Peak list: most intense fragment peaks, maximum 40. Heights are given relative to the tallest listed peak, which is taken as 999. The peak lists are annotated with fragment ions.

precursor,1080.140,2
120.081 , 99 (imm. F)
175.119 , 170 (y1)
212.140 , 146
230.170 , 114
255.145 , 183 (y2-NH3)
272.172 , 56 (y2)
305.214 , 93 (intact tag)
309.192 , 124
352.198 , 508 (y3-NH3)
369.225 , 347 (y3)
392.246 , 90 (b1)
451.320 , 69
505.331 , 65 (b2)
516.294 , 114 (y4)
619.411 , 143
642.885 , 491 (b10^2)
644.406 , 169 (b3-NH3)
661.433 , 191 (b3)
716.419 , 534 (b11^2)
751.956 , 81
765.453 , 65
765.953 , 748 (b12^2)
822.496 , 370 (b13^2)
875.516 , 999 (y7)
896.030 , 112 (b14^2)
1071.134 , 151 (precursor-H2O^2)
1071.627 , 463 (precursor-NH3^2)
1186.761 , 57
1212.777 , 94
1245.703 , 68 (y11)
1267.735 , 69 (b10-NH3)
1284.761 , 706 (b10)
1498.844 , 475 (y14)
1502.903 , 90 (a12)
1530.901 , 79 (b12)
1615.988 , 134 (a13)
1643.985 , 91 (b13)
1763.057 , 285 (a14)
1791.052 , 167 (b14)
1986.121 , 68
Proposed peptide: (tmtpro)-SLRPGVAIADFVIFPPR (confidence 99%)
PTMs: a TMTpro tag on the N-terminus; Formula: C96[13C]7H164N24[15N]2O24; Monoisotopic mass: 2158.2587 Da; Matched intensity: 89%; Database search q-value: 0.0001; Organism: Mus musculus; Observed mass: 2158.265 Da; Residues the ladder does not order: P4-V6, A7-D10

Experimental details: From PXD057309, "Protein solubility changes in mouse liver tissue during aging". Species: Mus musculus. The enzyme used for digestion was trypsin. Instrument used: Orbitrap Exploris 480. Fragmentation used: HCD.